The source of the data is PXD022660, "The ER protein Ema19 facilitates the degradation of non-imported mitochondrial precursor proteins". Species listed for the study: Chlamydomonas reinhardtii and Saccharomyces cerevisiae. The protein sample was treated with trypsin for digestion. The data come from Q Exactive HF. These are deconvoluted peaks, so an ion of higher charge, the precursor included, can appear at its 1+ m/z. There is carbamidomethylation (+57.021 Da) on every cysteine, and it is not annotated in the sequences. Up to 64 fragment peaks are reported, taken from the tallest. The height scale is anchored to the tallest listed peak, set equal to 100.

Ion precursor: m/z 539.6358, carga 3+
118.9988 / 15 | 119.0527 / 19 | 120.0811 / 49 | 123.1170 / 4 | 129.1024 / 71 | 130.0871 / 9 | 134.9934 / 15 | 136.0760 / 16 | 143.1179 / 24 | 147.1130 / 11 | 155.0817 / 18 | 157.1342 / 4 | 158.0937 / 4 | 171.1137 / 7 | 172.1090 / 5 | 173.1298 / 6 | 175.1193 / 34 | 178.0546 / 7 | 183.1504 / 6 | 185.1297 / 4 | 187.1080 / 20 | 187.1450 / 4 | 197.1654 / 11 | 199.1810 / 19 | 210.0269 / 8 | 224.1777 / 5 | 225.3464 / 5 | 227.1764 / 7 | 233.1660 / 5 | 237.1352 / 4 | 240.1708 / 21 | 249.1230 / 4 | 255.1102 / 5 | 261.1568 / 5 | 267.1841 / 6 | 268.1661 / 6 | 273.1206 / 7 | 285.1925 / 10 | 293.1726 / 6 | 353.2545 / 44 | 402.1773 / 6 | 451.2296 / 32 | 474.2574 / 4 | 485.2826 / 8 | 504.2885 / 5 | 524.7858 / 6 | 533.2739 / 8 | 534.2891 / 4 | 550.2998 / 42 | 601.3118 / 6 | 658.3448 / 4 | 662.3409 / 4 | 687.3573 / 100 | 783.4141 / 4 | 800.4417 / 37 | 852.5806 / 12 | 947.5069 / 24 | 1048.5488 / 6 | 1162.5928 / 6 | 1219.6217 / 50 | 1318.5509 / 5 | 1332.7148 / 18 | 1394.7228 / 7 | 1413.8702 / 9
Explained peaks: 175.1193 y1, 451.2296 y3, 550.2998 y4, 687.3573 y5, 800.4417 y6, 947.5069 y7, 474.2574 y7²⁺, 1048.5488 y8, 524.7858 y8²⁺, 1162.5928 y9, 1219.6217 y10, 1332.7148 y11, 172.1090 b1, 285.1925 b2, 158.0937 y1-NH3, 533.2739 y4-NH3, 783.4141 y6-NH3, 601.3118 y10-H2O²⁺, 658.3448 y11-NH3²⁺, 267.1841 b2-H2O, 268.1661 b2-NH3, 143.1179 int IG-CO, 171.1137 int IG, 199.1810 int II-CO, 227.1764 int II, 237.1352 int HV, 249.1230 int TF, 255.1102 int GNT-H2O, 273.1206 int GNT, 120.0811 F immonium
Peptide candidates:
1) [Carbamyl]-KIIGNTFIHVFER (0.85)
Molecular formula: C75H117N21O19; Calculated monoisotopic mass: 1615.8835 Da; Mass error: +1.3 ppm; Intensity explained: 57%; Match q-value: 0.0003; Source protein: GMP synthase [glutamine-hydrolyzing] (GUA1, P38625); Protein positions: 305-317